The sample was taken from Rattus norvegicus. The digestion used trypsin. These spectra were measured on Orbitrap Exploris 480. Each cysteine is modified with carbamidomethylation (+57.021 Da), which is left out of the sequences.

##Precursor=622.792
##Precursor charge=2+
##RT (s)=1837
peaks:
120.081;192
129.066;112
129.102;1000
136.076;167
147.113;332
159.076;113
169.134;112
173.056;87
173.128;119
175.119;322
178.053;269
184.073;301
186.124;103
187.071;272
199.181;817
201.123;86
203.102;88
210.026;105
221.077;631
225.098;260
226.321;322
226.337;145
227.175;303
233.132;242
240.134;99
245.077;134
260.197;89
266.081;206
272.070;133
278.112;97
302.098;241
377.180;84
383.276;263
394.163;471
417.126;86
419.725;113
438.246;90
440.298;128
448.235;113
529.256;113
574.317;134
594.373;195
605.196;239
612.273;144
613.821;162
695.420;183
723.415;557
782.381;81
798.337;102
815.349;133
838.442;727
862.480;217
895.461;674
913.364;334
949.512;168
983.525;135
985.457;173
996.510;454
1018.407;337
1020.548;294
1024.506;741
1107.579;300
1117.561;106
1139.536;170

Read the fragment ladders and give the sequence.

The precursor sits at m/z 622.792 with charge 2+, so the neutral mass is 1243.569 Da.

Reading the b ions from the N-terminus, with a proton (1.007) as the start:
b2 227.175: +226.168 = a gap consistent with L/I + L/I
b3 383.276: +156.101 = R
b4 440.298: +57.022 = G
b6 594.373: +154.075 = possibly G + P
b7 723.415: +129.042 = E
b8 838.442: +115.027 = a gap consistent with D
b9 895.461: +57.019 = G
b10 1024.506: +129.045 = E
b11 1139.536: +115.030 = D
What remains between the final b ion and the whole peptide (MH+, less water)? 87.03 = S

Putting the steps together: {226.168}RG{154.075}E{115.027}GEDS. This is not a full sequence.

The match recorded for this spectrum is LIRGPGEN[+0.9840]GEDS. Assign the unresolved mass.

LI accounts for the 226.168 gap (calc. 226.168).
PG accounts for the 154.075 gap (calc. 154.074).
N[+0.9840] accounts for the 115.027 gap (calc. 115.027).
Calculated mass 1243.568 Da; observed 1243.569 Da.

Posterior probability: 99%
Peak identities: 199.181 (a2), 221.077 (y2), 227.175 (b2), 302.098 (internal GEN[+0.9840]), 383.276 (b3), 417.126 (internal N[+0.9840]GED), 419.725 (b8(2+)), 440.298 (b4), 448.235 (b9(2+)), 594.373 (b6), 695.420 (a7), 723.415 (b7), 838.442 (b8), 895.461 (b9), 996.510 (a10), 1018.407 (y10), 1024.506 (b10), 1139.536 (b11)